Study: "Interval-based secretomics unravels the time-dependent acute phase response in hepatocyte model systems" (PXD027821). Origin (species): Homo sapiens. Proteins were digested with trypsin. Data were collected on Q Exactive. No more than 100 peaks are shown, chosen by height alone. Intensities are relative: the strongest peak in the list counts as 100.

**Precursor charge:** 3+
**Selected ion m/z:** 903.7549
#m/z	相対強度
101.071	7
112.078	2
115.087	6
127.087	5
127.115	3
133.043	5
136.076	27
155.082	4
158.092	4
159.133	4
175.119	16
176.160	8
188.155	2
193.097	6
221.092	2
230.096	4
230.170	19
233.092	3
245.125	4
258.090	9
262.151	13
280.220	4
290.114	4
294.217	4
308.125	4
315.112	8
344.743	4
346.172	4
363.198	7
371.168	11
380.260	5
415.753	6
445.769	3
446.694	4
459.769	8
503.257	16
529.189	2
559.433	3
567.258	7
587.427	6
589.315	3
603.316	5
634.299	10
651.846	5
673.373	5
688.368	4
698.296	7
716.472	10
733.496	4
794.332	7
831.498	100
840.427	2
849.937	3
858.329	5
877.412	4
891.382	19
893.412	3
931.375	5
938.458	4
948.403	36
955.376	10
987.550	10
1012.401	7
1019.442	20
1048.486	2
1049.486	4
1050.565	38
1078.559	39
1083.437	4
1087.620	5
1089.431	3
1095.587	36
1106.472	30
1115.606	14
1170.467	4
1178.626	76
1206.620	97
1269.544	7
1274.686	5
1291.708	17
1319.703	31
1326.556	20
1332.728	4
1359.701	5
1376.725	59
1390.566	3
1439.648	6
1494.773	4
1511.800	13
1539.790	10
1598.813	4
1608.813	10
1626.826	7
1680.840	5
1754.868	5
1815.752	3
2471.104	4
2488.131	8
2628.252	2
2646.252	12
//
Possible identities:
  (+229.16)-K(+229.16)EDSC(+57.02)QLGYSAGPC(+57.02)MGM(+15.99)TSR (confidence 90%)
  (+229.16)-K(+229.16)EDSC(+57.02)QLGYSAGPC(+57.02)M(+15.99)GMTSR (confidence 5%)
PTMs: a TMT 6/10/11-plex tag on the N-terminus, a TMT 6/10/11-plex tag on K1, carbamidomethylation on C5, carbamidomethylation on C14 and oxidation on M17
Calculated mass: 2708.2432 Da
Share of listed intensity explained: 81%
Observed mass: 2708.243 Da
Order not shown by the fragments: G16-M17
Ion assignments (best match): y1+ = 175.119, y2+ = 262.151, y3+ = 363.198, y5+ = 567.258, y6+ = 698.296, y7+ = 858.329, y8+ = 955.376, y9+ = 1012.401, y10+ = 1083.437, y11+ = 1170.467, y13+ = 1390.566, b1+ = 587.427, b1++ = 294.217, b2+ = 716.472, b3+ = 831.498, b4++ = 459.769, b5+ = 1078.559, b6+ = 1206.620, b7+ = 1319.703, b8+ = 1376.725, b9+ = 1539.790, b10+ = 1626.826, b12+ = 1754.868, y1-NH3+ = 158.092, y2-NH3+ = 245.125, y3-NH3+ = 346.172, y5-CH4SO+ = 503.257, y6-CH4SO+ = 634.299, y7-CH4SO+ = 794.332, y8-CH4SO+ = 891.382, y9-CH4SO+ = 948.403, y10-CH4SO+ = 1019.442, y11-CH4SO+ = 1106.472, y12-CH4SO+ = 1269.544, y13-CH4SO+ = 1326.556, y14-CH4SO+ = 1439.648, y17-NH3++ = 931.375, b7-NH3++ = 651.846, b8-NH3+ = 1359.701, b10-H2O+ = 1608.813, b11-NH3+ = 1680.840, b11-H2O++ = 840.427, a1+ = 559.433, a5+ = 1050.565, a6+ = 1178.626, a7+ = 1291.708, a9+ = 1511.800, GP-CO internal = 127.087, GP internal = 155.082, GY-CO internal = 193.097, GY internal = 221.092, PC(+57.02)-CO internal = 230.096, PC(+57.02) internal = 258.090, GYS-H2O internal = 290.114, GYS internal = 308.125, GPC(+57.02) internal = 315.112, immonium Q = 101.071, immonium C(cam) = 133.043, immonium Y = 136.076, intact tag = 230.170